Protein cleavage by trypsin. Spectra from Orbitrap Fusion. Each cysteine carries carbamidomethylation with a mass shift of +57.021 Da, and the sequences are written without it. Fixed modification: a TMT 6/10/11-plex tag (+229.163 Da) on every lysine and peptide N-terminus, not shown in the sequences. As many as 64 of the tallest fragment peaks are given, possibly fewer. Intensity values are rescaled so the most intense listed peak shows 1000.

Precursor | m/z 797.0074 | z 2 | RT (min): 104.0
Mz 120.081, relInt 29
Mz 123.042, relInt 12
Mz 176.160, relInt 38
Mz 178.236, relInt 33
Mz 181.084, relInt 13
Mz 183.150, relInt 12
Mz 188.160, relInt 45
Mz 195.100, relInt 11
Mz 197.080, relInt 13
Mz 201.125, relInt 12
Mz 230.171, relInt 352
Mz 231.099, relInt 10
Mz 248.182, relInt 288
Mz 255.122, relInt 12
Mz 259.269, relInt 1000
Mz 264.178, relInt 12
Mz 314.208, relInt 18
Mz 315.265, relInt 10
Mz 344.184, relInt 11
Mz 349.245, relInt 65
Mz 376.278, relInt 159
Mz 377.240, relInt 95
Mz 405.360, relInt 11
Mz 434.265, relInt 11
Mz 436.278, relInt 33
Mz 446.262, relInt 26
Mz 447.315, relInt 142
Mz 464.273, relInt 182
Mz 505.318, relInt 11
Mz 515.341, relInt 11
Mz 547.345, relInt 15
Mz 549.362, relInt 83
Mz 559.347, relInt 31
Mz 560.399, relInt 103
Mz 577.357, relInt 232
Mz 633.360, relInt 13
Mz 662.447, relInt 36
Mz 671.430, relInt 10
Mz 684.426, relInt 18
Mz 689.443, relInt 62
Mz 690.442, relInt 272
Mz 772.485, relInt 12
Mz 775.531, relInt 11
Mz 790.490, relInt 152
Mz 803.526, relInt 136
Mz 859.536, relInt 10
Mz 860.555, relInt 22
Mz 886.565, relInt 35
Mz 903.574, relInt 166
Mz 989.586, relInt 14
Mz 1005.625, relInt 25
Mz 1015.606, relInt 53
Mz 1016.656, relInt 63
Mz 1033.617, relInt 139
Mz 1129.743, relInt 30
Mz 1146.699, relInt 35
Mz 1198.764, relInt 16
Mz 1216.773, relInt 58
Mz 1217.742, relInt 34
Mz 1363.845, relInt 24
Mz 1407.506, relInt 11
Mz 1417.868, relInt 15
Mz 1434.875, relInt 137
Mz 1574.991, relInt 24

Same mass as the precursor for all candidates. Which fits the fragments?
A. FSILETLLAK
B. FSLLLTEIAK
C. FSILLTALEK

Option B.

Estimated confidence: secure
Assignments:
* 120.08 = Imm-F
* 201.13 = internal-SL
* 230.17 = whole tag
* 231.10 = internal-TE
* 314.21 = internal-SLL
* 344.18 = internal-LTE
* 349.25 = a1
* 376.28 = y1
* 377.24 = b1
* 436.28 = a2
* 446.26 = b2-H2O
* 447.32 = y2
* 464.27 = b2
* 549.36 = a3
* 559.35 = b3-H2O
* 560.40 = y3
* 577.36 = b3
* 662.45 = a4
* 671.43 = y4-H2O
* 689.44 = y4
* 690.44 = b4
* 772.49 = y5-H2O
* 775.53 = a5
* 790.49 = y5
* 803.53 = b5
* 886.57 = b6-H2O
* 903.57 = y6
* 1005.63 = a7
* 1015.61 = b7-H2O
* 1016.66 = y7
* 1033.62 = b7
* 1129.74 = y8
* 1146.70 = b8
* 1198.76 = y9-H2O
* 1216.77 = y9
* 1217.74 = b9